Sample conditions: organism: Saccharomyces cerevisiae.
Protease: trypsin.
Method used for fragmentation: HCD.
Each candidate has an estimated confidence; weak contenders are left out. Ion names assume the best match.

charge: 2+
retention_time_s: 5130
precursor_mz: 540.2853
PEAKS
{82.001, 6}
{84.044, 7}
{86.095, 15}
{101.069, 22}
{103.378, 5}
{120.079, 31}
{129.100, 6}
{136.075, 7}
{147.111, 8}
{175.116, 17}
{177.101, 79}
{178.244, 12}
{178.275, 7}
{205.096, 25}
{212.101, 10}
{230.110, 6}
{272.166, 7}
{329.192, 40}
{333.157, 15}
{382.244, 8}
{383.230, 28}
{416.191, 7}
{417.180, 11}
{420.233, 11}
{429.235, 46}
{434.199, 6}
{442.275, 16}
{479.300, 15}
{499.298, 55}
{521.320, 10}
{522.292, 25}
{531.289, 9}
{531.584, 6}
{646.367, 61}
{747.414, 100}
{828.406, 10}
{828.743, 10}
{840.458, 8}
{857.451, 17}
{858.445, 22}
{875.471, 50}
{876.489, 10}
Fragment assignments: Imm-Q-NH3 = 84.044 | Imm-L/I = 86.095 | Imm-Q = 101.069 | Imm-F = 120.079 | y1 = 175.116 | a2 = 177.101 | b2 = 205.096 | internal QT-H2O = 212.101 | internal QT = 230.110 | y3 = 329.192 | b3 = 333.157 | b4-H2O = 416.191 | b4-NH3 = 417.180 | y8-H2O(2+) = 429.235 | b4 = 434.199 | y4 = 442.275 | y5 = 499.298 | y6 = 646.367 | y7 = 747.414 | y8-H2O = 857.451 | y8-NH3 = 858.445 | y8 = 875.471
Proposed sequence: GFQTFGLGPR
How sure: confident
Modified residues: none | Formula: C50H74N14O13 | Theoretical neutral mass: 1078.5560 Da | Precursor mass error: +0.1 ppm | Matched intensity: 76% | Bonds covered: 7 of 9 | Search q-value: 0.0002 | Measured neutral mass: 1078.556 Da